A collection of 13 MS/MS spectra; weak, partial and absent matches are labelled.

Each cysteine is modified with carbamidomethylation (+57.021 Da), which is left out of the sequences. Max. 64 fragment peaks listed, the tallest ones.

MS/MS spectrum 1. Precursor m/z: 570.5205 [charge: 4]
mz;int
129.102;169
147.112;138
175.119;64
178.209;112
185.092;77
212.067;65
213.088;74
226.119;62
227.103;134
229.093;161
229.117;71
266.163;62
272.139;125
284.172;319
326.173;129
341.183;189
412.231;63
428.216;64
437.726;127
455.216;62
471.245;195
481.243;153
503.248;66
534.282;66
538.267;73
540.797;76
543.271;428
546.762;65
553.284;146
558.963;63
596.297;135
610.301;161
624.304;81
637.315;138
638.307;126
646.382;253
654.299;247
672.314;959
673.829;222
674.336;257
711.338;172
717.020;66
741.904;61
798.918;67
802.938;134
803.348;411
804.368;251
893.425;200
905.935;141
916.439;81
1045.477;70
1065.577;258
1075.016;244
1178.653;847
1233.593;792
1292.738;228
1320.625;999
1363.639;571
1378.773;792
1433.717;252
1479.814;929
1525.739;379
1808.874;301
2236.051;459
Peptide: not identified

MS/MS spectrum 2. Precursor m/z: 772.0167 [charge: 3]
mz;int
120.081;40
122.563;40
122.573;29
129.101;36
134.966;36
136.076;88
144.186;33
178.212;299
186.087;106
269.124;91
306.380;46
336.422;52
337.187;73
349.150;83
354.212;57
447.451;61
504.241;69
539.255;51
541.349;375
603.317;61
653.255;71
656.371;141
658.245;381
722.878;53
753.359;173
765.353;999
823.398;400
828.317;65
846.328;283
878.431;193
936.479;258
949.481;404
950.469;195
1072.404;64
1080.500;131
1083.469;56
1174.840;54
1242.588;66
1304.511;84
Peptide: EHAEYSEPEYSIIPESGYGR selected as M+1 90%
Calculated monoisotopic mass: 2312.0233 Da | Share of listed intensity explained: 32%
Annotated peaks: Imm-Y = 136.076; y5 = 539.255; y7 = 765.353; b7-H2O = 828.317; b7 = 846.328; y8 = 878.431; b9 = 1072.404; b11-H2O = 1304.511

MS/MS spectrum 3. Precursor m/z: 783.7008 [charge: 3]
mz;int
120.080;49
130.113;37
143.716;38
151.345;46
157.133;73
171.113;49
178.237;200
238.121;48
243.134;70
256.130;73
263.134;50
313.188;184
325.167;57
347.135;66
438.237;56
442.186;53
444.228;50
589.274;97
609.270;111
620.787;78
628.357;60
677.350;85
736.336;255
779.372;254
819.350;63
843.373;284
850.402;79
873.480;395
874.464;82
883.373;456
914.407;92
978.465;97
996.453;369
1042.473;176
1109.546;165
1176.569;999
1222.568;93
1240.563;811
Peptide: LAMQEFM(diox)ILPTGAASFSEAM(ox)R 30%; LAM(diox)QEFMILPTGAASFSEAM(ox)R 5%
Annotated peaks (top candidate): Imm-F = 120.080; a2 = 157.133; int(PTG-H2O) = 238.121; int(PTG) = 256.130; b4 = 444.228; y5 = 609.270; y12^2 = 620.787; y7-CH4SO = 779.372; y7 = 843.373; b7 = 883.373; y8 = 914.407; y10-CH4SO = 978.465; b8 = 996.453; y10 = 1042.473; b9 = 1109.546; y12-CH4SO = 1176.569; y12-H2O = 1222.568; y12 = 1240.563

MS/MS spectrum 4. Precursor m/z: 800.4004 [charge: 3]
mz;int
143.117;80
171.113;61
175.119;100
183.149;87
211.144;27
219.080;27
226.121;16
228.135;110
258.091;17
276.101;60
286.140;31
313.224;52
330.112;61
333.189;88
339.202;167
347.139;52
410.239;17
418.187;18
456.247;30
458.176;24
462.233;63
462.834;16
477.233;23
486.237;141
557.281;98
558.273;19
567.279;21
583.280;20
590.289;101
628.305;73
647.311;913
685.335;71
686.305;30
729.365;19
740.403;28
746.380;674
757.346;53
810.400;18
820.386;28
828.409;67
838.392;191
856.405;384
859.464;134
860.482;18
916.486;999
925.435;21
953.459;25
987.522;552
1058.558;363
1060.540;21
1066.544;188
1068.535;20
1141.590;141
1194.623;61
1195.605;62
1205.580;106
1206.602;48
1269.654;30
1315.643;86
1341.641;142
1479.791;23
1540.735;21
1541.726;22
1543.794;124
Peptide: GLGLDEN(deam)GVPIQM(ox)AAGLVGQESAR 98%
Calculated monoisotopic mass: 2398.1798 Da | Share of listed intensity explained: 84%
Annotated peaks: a2 = 143.117; b2 = 171.113; y1 = 175.119; int(PI-CO) = 183.149; int(PI) = 211.144; int(M(ox)A) = 219.080; b3 = 228.135; int(QM(ox)) = 276.101; int(GLD) = 286.140; y3 = 333.189; int(PIQ) = 339.202; int(QM(ox)A) = 347.139; b5 = 456.247; y4 = 462.233; int(PIQM(ox)) = 486.237; b6-H2O = 567.279; y5 = 590.289; y6 = 647.311; y7 = 746.380; a9 = 828.409; b9-H2O = 838.392; b9 = 856.405; y8 = 859.464; y9 = 916.486; b10 = 953.459; y10 = 987.522; y11 = 1058.558; b11 = 1066.544; y13-CH4SO = 1269.654; y13-H2O = 1315.643; b13 = 1341.641; y15-CH4SO = 1479.791; b16 = 1540.735; b16+i = 1541.726; y15 = 1543.794

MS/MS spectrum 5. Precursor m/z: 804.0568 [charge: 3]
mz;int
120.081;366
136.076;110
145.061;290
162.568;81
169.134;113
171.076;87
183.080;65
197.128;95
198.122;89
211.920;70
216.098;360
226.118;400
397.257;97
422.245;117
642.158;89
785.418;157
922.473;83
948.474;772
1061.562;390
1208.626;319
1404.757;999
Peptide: SGAFDDSTPQPVFIYTTAN(deam)HIK 85%
Calculated monoisotopic mass: 2409.1489 Da | Share of listed intensity explained: 88%
Annotated peaks: Imm-F = 120.081; Imm-Y = 136.076; b2 = 145.061; int(PV-CO) = 169.134; int(PV) = 197.128; int(PQ-CO) = 198.122; b3 = 216.098; int(PQ) = 226.118; y3 = 397.257; y7 = 785.418; y8 = 948.474; y9 = 1061.562; y10 = 1208.626; y12 = 1404.757

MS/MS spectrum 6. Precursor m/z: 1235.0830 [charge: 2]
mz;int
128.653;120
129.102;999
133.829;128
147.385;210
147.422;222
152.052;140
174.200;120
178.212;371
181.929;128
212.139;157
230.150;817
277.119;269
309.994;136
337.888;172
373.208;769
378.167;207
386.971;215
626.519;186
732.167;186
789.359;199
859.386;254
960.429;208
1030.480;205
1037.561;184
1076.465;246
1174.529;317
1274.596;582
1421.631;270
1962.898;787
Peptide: FETKPDSELFVVDTAGDNEPEK selected as M+2 90%
Calculated monoisotopic mass: 2466.1438 Da | Share of listed intensity explained: 37% | Protein's organism: Trichoplusia ni
Annotated peaks: y1-H2O = 129.102; b2 = 277.119; y3 = 373.208; b3 = 378.167; y8 = 859.386; y9 = 960.429; b9-NH3 = 1030.480; y11 = 1174.529

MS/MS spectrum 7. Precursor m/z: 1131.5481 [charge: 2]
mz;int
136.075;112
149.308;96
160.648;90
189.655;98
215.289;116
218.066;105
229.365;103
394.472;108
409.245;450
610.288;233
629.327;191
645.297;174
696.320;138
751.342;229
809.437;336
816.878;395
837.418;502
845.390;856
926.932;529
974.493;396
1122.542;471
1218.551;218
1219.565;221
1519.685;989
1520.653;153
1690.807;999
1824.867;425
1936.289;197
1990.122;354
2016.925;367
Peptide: REAGYFLHEDATELGYYVK selected as M+1 90%
Calculated monoisotopic mass: 2260.0800 Da | Share of listed intensity explained: 59%
Annotated peaks: Imm-Y = 136.075; y3 = 409.245; y5 = 629.327; b11^2 = 645.297; b13-H2O^2 = 751.342; b14^2 = 816.878; b7 = 837.418; b15^2 = 845.390; b16^2 = 926.932; b8 = 974.493; prec-NH3^2 = 1122.542; b10 = 1218.551; b10+i = 1219.565; b13 = 1519.685

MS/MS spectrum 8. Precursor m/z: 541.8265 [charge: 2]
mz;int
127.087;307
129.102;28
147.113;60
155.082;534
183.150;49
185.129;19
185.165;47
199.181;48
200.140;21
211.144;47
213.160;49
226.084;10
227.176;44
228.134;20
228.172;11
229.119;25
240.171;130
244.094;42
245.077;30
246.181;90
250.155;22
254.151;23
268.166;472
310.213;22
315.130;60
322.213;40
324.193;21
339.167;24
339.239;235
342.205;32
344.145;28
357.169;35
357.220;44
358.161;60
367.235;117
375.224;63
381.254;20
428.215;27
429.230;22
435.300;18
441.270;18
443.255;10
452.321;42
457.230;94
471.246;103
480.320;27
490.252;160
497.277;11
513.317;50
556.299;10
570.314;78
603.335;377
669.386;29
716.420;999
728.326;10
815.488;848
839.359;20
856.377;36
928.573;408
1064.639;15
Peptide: GPLVILDEVK 99%
Calculated monoisotopic mass: 1081.6383 Da | Share of listed intensity explained: 90% | Termini: one end was not made by the enzyme
Annotated peaks: a2 = 127.087; y1-H2O = 129.102; y1 = 147.113; b2 = 155.082; int(PL-CO) = 183.150; int(LV-CO) = 185.165; int(IL-CO) = 199.181; int(PL) = 211.144; int(LV) = 213.160; int(IL) = 227.176; y2-H2O = 228.172; int(LD) = 229.119; a3 = 240.171; int(DE) = 245.077; y2 = 246.181; b3-H2O = 250.155; b3 = 268.166; int(PLV) = 310.213; a4 = 339.239; int(ILD) = 342.205; int(DEV) = 344.145; int(LDE) = 358.161; b4 = 367.235; y3 = 375.224; int(VILD) = 441.270; a5 = 452.321; int(LDEV) = 457.230; int(ILDE) = 471.246; b5 = 480.320; y4 = 490.252; y9^2 = 513.317; y5 = 603.335; y6 = 716.420; y7 = 815.488; y8 = 928.573

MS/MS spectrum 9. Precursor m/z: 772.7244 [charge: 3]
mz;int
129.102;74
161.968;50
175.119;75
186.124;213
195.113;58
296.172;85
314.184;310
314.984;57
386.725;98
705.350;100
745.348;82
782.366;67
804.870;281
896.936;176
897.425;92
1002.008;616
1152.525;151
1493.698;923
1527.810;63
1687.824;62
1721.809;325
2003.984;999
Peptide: GKQPIALN(deam)NTFEDDVRDNLR 50%; GKQPIALNN(deam)TFEDDVRDNLR 30%
Annotated peaks (top candidate): y1 = 175.119; b2 = 186.124; b3-H2O = 296.172; b3 = 314.184; y6^2 = 386.725; y13^2 = 804.870; y15^2 = 896.936; y17^2 = 1002.008; y12 = 1493.698; y14 = 1721.809

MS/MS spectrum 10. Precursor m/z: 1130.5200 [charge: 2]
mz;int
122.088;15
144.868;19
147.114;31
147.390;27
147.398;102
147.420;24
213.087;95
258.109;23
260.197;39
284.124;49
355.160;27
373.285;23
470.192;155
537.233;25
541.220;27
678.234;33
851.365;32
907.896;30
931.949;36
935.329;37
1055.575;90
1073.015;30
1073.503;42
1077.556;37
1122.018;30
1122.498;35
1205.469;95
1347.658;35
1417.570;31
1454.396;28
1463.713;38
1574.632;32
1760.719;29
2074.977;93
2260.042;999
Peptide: DAPDAADAADAAQPDNVEQLIK + a sodium ion in place of a proton (+21.982 Da) (site open) 90%
Protein's organism: Trichoplusia ni
Annotated peaks: y1 = 147.114; int(DAA) = 258.109; y2 = 260.197; b3 = 284.124; int(APDA) = 355.160; y3 = 373.285; b5 = 470.192; b6 = 541.220; b7 = 678.234; b10 = 935.329; y9 = 1055.575; y21^2 = 1073.015; prec-NH3^2 = 1122.018; b13 = 1205.469; b15 = 1417.570; prec = 2260.042

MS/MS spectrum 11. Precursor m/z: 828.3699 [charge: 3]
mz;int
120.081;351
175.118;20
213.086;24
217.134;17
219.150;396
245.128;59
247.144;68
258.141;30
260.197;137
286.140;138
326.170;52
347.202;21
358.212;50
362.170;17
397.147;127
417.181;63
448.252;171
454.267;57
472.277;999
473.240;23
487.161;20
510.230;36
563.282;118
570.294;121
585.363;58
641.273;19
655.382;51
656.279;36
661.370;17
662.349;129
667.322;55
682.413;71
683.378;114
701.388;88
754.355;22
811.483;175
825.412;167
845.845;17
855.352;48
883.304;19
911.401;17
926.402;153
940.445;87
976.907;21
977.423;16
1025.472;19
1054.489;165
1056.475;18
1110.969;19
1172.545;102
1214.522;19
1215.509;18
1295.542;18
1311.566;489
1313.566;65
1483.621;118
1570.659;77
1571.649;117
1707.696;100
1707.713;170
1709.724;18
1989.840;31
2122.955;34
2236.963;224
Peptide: FVDGLMIHSGDPCNDYVN(deam)TATR 99%
Calculated monoisotopic mass: 2482.0893 Da | Share of listed intensity explained: 52%
Annotated peaks: Imm-F = 120.081; y1 = 175.118; int(DP) = 213.086; a2 = 219.150; b2 = 247.144; int(DGL) = 286.140; y3 = 347.202; b3 = 362.170; int(HSGD) = 397.147; int(DGLM) = 417.181; y4 = 448.252; int(DPCN) = 487.161; y5 = 563.282; y11^2 = 656.279; y6 = 662.349; y7 = 825.412; y15-NH3^2 = 845.845; y8 = 940.445; y9 = 1054.489; b11 = 1172.545; y10 = 1214.522; y11 = 1311.566; y13 = 1483.621; y14 = 1570.659; y15 = 1707.696; y20 = 2236.963

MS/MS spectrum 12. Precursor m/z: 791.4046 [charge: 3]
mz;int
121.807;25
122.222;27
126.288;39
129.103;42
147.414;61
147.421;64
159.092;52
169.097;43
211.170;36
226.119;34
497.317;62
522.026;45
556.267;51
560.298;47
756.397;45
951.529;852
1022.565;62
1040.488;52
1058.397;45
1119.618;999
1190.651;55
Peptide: WNKPQADAEAAAPAPVEEPKPR 90%
Calculated monoisotopic mass: 2371.1921 Da | Share of listed intensity explained: 83% | Protein's organism: Trichoplusia ni | Termini: one end was not made by the enzyme
Annotated peaks: Imm-W = 159.092; int(AP) = 169.097; int(PQ) = 226.119; y4 = 497.317; b10^2 = 556.267; y8 = 951.529; y9 = 1022.565; b9 = 1040.488; y10 = 1119.618; y11 = 1190.651

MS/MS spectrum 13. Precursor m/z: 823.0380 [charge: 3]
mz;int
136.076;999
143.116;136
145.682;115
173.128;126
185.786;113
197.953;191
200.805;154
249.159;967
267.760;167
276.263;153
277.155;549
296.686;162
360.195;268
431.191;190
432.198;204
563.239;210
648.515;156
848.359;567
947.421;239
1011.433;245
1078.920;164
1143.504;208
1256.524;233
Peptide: IYTVDYLDNLNMYSM(ox)GGHTDK selected as M+1 60%
Annotated peaks: Imm-Y = 136.076; a2 = 249.159; b2 = 277.155; b3-H2O = 360.195; y8 = 848.359; y9-CH4SO = 947.421; y9 = 1011.433; y11 = 1256.524

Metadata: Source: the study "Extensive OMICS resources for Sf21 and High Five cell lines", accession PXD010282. The study's record names Spodoptera frugiperda and Trichoplusia ni. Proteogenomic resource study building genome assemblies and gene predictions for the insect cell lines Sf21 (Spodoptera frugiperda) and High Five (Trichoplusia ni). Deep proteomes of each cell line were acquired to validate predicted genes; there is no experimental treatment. The proteins had been digested by trypsin. Fragments with a clear isotope pattern were recalculated as singly charged ions.